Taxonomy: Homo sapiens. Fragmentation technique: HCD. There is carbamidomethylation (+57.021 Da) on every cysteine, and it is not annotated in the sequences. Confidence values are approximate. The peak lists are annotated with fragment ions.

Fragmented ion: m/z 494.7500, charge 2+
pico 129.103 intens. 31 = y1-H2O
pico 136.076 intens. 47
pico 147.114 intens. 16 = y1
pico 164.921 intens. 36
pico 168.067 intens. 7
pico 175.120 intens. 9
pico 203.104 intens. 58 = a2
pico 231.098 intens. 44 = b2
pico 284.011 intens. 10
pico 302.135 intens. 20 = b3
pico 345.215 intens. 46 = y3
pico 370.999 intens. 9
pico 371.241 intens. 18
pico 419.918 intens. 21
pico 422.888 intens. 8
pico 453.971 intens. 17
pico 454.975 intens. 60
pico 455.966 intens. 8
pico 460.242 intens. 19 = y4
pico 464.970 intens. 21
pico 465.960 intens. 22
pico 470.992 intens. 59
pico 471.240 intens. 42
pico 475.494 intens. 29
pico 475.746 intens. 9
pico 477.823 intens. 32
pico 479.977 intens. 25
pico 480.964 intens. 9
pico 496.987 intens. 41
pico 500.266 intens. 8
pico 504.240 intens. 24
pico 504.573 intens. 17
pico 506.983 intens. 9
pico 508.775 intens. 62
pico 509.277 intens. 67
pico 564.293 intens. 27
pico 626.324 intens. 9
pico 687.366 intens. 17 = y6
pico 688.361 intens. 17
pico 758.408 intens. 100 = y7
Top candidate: TEAVQDPTK [0.90]
Elemental formula: C41H69N11O17 | Calculated mass: 987.4873 Da | Bond coverage: 5 of 8 | Taxon: Homo sapiens | Observed mass: 987.485 Da | Order not fixed by the main ion series: T1-E2, V4-Q5, P7-T8